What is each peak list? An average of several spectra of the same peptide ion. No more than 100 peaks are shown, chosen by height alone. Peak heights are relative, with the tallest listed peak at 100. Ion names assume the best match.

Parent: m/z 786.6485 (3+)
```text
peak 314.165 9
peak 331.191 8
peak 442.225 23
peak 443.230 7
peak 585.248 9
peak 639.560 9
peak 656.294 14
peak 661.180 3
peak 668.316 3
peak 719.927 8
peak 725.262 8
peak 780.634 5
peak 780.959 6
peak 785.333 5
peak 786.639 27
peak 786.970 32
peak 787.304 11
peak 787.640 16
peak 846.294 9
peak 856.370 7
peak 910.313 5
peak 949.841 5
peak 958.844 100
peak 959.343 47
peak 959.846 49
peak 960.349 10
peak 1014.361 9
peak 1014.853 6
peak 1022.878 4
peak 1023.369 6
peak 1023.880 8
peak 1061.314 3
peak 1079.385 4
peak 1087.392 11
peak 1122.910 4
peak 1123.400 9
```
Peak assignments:
mz,ion
585.25,y5
656.29,y6 +A
856.37,y8 +AE
910.31,y16 2+
958.84,y17 2+ +P
1022.88,y18 2+ +Q
1087.39,y19 2+ +E
725.26,y19 3+
1122.91,y20 2+ +A
314.17,b3 +LAE
442.23,b4 +Q
668.32,b6 +PE
949.84,y17-H2O 2+
1014.36,y18-NH3 2+
780.63,prec-H2O 3+
786.64,prec 3+
443.23,b4 isotope
780.96,prec-H2O 3+ isotope
786.97,prec 3+ isotope
787.30,prec 3+ 2nd isotope
787.64,prec 3+ 3rd isotope
959.34,y17 2+ isotope
959.85,y17 2+ 2nd isotope
960.35,y17 2+ 3rd isotope
1014.85,y18-NH3 2+ isotope
1023.37,y18 2+ isotope
1023.88,y18 2+ 2nd isotope
1123.40,y20 2+ isotope
Proposed peptide: LAEQPEDC[Carbamidomethyl]VDDDDAEAGDEHK
Confidence: very likely
Competing matches: none
Share of listed intensity explained: 90%

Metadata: Taxonomy: Zea mays. Fragmentation: CID.